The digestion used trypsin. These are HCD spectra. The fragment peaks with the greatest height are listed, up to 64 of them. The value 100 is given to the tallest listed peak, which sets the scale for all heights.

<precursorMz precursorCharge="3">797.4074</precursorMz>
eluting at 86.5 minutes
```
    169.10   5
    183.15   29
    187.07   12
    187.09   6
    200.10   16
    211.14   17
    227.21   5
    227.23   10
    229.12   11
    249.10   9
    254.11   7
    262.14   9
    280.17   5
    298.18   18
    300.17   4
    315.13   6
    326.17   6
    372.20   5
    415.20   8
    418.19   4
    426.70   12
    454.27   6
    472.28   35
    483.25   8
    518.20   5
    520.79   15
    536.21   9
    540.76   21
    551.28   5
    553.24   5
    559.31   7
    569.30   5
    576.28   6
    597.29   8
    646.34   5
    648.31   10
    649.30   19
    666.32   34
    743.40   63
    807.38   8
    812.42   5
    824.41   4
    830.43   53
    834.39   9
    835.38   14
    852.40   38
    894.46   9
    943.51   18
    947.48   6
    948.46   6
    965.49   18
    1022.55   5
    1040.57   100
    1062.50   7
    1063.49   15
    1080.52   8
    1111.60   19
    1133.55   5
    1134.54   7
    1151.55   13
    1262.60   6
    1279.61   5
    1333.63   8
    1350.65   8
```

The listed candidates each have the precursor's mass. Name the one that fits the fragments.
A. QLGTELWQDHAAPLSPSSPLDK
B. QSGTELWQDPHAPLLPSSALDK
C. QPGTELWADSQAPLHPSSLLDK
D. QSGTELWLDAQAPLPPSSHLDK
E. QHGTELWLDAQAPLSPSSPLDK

QHGTELWLDAQAPLSPSSPLDK, listed as E. The counts of b and y ions that match are 14 for A, 2 for B, 1 for C, 1 for D and 24 for E.

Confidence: 0.99
What each peak is: 169.10 (int AP) | 183.15 (int PL-CO) | 187.07 (int DA) | 200.10 (int AQ) | 211.14 (int PL) | 229.12 (int LD) | 249.10 (b2-NH3) | 262.14 (y2) | 280.17 (int PLS-H2O) | 298.18 (int PLS) | 300.17 (int LW) | 315.13 (int DAQ) | 326.17 (int PLD) | 372.20 (y7 2+) | 415.20 (int WLD) | 418.19 (b7-NH3 2+) | 426.70 (b7 2+) | 454.27 (y4-H2O) | 472.28 (y4) | 483.25 (b8 2+) | 520.79 (y10 2+) | 536.21 (b5-NH3) | 540.76 (b9 2+) | 553.24 (b5) | 559.31 (y5) | 569.30 (int PLSPSS) | 576.28 (b10 2+) | 597.29 (int PSSPLD) | 646.34 (y6) | 648.31 (b6-H2O) | 649.30 (b6-NH3) | 666.32 (b6) | 743.40 (y7) | 812.42 (y8-H2O) | 824.41 (b15 2+) | 830.43 (y8) | 834.39 (b7-H2O) | 835.38 (b7-NH3) | 852.40 (b7) | 943.51 (y9) | 947.48 (b8-H2O) | 948.46 (b8-NH3) | 965.49 (b8) | 1022.55 (y10-H2O) | 1040.57 (y10) | 1062.50 (b9-H2O) | 1063.49 (b9-NH3) | 1080.52 (b9) | 1111.60 (y11) | 1133.55 (b10-H2O) | 1134.54 (b10-NH3) | 1151.55 (b10) | 1262.60 (b11-NH3) | 1279.61 (b11) | 1333.63 (b12-NH3) | 1350.65 (b12)